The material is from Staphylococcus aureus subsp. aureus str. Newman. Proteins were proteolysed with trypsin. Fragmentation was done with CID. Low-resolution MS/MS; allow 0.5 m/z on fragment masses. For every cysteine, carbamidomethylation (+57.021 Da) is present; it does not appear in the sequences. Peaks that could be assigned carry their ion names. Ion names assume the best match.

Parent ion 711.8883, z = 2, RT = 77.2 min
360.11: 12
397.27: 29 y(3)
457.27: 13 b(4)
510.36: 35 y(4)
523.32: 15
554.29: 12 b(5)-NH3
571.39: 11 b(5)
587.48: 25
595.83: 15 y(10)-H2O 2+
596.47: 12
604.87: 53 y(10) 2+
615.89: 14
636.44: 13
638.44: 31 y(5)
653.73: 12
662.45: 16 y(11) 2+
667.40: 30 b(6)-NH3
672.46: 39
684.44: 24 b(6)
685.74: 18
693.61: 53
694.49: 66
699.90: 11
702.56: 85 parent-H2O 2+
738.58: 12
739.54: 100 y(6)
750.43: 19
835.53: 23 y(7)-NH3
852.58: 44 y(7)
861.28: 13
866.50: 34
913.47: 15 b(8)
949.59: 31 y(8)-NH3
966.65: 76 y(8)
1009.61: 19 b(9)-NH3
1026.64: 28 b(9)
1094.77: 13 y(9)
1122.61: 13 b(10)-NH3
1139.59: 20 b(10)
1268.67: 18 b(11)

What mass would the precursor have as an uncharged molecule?
Neutral mass: 1421.762 Da; formula: (m/z − 1.00728) × 2.

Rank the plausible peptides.
VDNQNLTQIIEK(+8.01)
Match probability: 0.99
Lower-ranked matches: none close

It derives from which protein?
Molybdopterin-guanine dinucleotide biosynthesis protein B (mobB, A0A0H3KI96), residues 78 to 89.

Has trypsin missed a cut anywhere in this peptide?
None.

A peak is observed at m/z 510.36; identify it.
Assignment for m/z 510.36: y(4), i.e. the last 4 residues (IIEK), charge 1+.